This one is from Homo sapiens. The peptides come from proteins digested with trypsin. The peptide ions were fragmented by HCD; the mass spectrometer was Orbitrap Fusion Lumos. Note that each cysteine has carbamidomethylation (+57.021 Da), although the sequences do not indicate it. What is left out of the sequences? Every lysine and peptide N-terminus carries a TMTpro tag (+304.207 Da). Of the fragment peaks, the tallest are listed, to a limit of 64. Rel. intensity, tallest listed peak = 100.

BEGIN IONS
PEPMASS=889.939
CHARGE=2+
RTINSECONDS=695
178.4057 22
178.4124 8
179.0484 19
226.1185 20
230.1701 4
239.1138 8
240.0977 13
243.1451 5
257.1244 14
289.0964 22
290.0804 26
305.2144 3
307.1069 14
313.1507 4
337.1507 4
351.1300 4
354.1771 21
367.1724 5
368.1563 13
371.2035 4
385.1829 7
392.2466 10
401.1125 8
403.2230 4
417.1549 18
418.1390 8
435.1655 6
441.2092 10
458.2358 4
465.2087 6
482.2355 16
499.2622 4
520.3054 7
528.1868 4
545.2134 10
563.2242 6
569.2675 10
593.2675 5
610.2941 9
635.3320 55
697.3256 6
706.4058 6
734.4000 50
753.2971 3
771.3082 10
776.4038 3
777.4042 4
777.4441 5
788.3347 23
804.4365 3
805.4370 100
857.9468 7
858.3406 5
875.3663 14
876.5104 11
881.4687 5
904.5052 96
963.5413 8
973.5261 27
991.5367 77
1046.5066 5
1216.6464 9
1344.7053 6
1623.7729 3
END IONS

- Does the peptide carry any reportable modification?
  Negative.

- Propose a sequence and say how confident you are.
  SQDVAVSPQQQQC
Est. probability: 0.99

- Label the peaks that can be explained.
  179.0484 [y1]; 226.1185 [int(PQ)]; 257.1244 [int(QQ)]; 289.0964 [y2-H2O]; 290.0804 [y2-NH3]; 305.2144 [whole tag]; 307.1069 [y2]; 313.1507 [int(SPQ)]; 354.1771 [int(PQQ)]; 385.1829 [int(QQQ)]; 392.2466 [b1]; 417.1549 [y3-H2O]; 418.1390 [y3-NH3]; 435.1655 [y3]; 441.2092 [int(SPQQ)]; 482.2355 [int(PQQQ)]; 520.3054 [b2]; 545.2134 [y4-H2O]; 563.2242 [y4]; 610.2941 [int(PQQQQ)]; 635.3320 [b3]; 706.4058 [a4]; 734.4000 [b4]; 771.3082 [y6-NH3]; 777.4441 [a5]; 788.3347 [y6]; 805.4370 [b5]; 858.3406 [y7-NH3]; 875.3663 [y7]; 876.5104 [a6]; 904.5052 [b6]; 963.5413 [a7]; 973.5261 [b7-H2O]; 991.5367 [b7]; 1216.6464 [b9]; 1344.7053 [b10]